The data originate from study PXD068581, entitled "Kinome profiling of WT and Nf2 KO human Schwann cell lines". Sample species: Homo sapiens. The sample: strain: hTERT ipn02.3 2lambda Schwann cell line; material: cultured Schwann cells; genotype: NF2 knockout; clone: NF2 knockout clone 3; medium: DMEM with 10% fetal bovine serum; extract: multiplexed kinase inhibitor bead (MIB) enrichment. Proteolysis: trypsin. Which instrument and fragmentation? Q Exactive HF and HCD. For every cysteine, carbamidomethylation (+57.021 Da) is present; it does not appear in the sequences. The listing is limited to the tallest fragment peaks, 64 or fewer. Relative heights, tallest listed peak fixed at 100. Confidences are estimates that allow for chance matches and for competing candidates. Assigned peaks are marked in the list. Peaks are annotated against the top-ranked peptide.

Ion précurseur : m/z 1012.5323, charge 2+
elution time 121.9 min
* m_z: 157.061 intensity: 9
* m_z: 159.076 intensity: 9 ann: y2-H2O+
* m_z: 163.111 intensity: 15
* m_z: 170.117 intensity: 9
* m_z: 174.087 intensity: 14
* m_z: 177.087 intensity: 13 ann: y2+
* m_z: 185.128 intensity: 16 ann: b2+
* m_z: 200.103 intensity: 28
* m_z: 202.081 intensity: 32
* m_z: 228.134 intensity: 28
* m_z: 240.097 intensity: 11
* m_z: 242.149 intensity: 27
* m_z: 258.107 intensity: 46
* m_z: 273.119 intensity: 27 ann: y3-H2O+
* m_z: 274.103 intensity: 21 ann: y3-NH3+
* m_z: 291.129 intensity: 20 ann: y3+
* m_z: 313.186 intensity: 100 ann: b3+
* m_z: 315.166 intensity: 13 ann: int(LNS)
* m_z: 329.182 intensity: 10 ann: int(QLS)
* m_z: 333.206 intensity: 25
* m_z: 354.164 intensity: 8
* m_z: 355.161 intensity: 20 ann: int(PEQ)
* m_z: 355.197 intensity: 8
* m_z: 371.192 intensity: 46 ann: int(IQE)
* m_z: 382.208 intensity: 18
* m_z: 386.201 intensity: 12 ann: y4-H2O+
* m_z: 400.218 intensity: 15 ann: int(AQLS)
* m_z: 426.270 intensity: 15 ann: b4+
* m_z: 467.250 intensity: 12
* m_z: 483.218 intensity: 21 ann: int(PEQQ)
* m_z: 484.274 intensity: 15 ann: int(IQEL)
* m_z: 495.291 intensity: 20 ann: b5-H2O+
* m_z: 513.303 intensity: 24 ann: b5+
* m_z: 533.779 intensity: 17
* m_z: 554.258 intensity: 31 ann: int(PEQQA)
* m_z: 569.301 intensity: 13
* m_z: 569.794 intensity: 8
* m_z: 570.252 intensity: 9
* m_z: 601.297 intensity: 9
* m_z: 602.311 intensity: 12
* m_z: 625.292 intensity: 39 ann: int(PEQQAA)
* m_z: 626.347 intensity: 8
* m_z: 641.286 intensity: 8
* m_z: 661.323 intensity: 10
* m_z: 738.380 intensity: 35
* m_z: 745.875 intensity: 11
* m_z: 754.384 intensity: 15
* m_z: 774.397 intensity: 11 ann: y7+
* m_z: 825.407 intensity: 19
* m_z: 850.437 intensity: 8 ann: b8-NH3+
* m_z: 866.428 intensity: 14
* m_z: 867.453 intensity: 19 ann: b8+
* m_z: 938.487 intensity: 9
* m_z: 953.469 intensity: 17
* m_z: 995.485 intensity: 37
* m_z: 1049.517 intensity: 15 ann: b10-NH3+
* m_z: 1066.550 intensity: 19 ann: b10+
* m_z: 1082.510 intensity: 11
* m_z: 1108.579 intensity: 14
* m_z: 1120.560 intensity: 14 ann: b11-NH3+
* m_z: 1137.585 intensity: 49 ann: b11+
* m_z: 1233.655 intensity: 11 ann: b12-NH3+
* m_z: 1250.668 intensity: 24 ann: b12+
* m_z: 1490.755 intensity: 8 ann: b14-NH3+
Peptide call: IAQLSPEQQAAIQELLNSA, 0.99
Formula: C87H146N24O31; Calculated mass: 2023.0586 Da; Intensity explained: 54%; Species: Homo sapiens; Order not fixed by the main ion series: I1-A2, P6-Q8, Q9-A10, Q13-L16, S18-A19